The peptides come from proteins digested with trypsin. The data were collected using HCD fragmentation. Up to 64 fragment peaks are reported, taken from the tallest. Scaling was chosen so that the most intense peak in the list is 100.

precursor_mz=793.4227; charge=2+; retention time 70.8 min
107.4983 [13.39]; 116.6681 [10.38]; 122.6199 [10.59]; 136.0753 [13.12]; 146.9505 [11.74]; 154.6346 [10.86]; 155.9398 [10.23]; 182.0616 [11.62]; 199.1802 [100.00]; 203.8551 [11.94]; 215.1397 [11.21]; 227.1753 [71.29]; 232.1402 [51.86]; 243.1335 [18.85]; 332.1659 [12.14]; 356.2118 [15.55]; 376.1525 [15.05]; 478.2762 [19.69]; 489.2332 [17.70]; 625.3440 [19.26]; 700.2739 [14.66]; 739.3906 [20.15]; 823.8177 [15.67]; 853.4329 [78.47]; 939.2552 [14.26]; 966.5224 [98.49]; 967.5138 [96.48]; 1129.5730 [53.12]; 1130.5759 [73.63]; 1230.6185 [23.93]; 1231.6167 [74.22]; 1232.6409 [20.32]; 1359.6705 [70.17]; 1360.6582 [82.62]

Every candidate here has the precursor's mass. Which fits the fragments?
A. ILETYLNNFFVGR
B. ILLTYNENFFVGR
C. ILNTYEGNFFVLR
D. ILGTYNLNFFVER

A. A count of matched b and y ions gives 11 for A, 6 for B, 2 for C and 2 for D.

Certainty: near certain
Ions assigned: 136.0753 = Imm-Y, 199.1802 = a2, 215.1397 = LE-CO internal, 227.1753 = b2, 232.1402 = y2, 243.1335 = LE internal, 356.2118 = b3, 478.2762 = y4, 625.3440 = y5, 739.3906 = y6, 853.4329 = y7, 966.5224 = y8, 1129.5730 = y9, 1130.5759 = y9 isotope, 1230.6185 = y10, 1359.6705 = y11